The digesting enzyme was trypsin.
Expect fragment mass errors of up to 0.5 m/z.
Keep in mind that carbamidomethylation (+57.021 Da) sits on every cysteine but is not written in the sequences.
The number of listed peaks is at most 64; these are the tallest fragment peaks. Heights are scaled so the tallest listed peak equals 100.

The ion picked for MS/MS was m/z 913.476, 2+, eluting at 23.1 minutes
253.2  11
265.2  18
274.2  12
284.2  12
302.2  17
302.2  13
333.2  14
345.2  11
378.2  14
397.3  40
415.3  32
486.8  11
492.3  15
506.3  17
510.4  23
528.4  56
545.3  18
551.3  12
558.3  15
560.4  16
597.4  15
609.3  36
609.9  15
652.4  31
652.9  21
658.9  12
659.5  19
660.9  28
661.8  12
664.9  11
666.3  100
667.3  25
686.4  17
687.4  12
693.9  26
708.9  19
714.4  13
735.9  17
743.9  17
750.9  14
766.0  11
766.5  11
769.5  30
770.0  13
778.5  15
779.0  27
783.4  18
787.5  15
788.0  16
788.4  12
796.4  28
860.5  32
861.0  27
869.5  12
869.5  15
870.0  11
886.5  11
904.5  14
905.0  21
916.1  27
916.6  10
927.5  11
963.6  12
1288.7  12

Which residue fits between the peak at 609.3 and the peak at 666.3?
The distance between the peaks is 57.0, which fits the residue mass of glycine (G), 57.0.

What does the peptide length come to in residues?
17 residues in total.

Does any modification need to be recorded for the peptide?
No modification to report.

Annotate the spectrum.
y(2) 253.2, b(5) 560.4, y(6) 609.3, b(6) 659.5, y(7) 666.3, y(7) 13C 667.3, b(7)-H2O 769.5, b(7) 787.5, parent-H2O++ 904.5, b(8) 916.6

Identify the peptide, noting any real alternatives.
VPIHIVQELMGPATSYA
Certainty: 99%

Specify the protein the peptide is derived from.
Transcriptional modulator WTM1 (WTM1, Q12363), residues 140 to 156.

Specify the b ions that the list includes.
b5, b6, b7 and b8.

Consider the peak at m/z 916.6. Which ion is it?
The identity of the m/z 916.6 peak is b(8): the first 8 residues (VPIHIVQE), charge 1+.